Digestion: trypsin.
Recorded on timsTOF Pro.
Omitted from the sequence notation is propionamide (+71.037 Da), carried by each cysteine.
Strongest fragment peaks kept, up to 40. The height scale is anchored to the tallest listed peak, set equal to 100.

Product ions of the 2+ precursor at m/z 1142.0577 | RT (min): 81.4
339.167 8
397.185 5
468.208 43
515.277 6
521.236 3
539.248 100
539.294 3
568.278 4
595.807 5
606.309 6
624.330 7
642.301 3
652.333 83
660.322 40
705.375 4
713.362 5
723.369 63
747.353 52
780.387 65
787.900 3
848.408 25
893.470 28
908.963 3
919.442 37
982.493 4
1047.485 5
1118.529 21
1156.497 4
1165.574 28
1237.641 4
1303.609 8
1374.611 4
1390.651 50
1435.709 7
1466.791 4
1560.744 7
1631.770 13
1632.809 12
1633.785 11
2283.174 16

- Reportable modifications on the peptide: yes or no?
  Yes - cyclisation to pyroglutamate on the N-terminus.

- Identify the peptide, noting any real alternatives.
  [-17.0265]-QVQEAIAGISNAAQATSPTDEAK (99%)

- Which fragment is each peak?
  660.322 -> y6 | 747.353 -> y7 | 848.408 -> y8 | 919.442 -> y9 | 1047.485 -> y10 | 1118.529 -> y11 | 1303.609 -> y13 | 1390.651 -> y14 | 1560.744 -> y16 | 1631.770 -> y17 | 339.167 -> b3 | 468.208 -> b4 | 539.248 -> b5 | 652.333 -> b6 | 723.369 -> b7 | 780.387 -> b8 | 893.470 -> b9 | 1165.574 -> b12 | 1435.709 -> b15 | 642.301 -> y6-H2O | 521.236 -> b5-H2O | 624.330 -> a6